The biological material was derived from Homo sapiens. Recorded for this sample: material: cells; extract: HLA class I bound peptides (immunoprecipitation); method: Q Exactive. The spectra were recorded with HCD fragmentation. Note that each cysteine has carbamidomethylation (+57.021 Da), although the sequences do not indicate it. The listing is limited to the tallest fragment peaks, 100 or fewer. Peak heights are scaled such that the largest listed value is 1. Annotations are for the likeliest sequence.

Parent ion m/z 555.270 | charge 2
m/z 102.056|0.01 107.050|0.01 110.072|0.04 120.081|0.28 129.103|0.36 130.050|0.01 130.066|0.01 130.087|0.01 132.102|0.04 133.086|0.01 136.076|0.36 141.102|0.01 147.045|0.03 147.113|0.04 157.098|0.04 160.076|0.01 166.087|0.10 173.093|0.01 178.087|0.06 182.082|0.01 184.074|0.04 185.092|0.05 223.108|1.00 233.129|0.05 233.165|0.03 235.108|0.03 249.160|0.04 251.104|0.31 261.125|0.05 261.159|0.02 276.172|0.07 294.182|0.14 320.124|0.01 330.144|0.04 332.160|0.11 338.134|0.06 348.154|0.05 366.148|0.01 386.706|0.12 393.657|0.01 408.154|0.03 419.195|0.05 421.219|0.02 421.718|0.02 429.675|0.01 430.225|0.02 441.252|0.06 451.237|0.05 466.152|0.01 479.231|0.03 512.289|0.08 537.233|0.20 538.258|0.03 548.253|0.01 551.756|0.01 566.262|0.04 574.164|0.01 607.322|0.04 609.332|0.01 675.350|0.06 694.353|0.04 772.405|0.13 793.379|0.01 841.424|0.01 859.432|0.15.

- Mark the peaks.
  - y1+ +F, 166.087
- y2+ +K, 294.182
- y3+ +F, 441.252
- y4+ +A, 512.289
- y5+ +Y, 675.350
- y6+ +P, 772.405
- y6++, 386.706
- y7+ +S, 859.432
- y7++, 430.225
- b2+ +SY, 251.104
- b3+ +S, 338.134
- y2-H2O+, 276.172
- y7-H2O+, 841.424
- y7-H2O++, 421.219
- b3-H2O+, 320.124
- a2+, 223.108
- internal-SP-CO, 157.098
- internal-SP, 185.092
- internal-PY-CO, 233.129
- internal-YA, 235.108
- internal-PY, 261.125
- internal-YSP-H2O, 330.144
- internal-PYA, 332.160
- internal-YSP, 348.154
- internal-SPYA, 419.195
- internal-PYAF, 479.231
- internal-PYAFK, 607.322
- Imm-F, 120.081
- Imm-Y, 136.076
- y7-H2O++ isotope, 421.718

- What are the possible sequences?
  SYSPYAFKF - 99%

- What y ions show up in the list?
  y1, y2, y3, y4, y5, y6 and y7.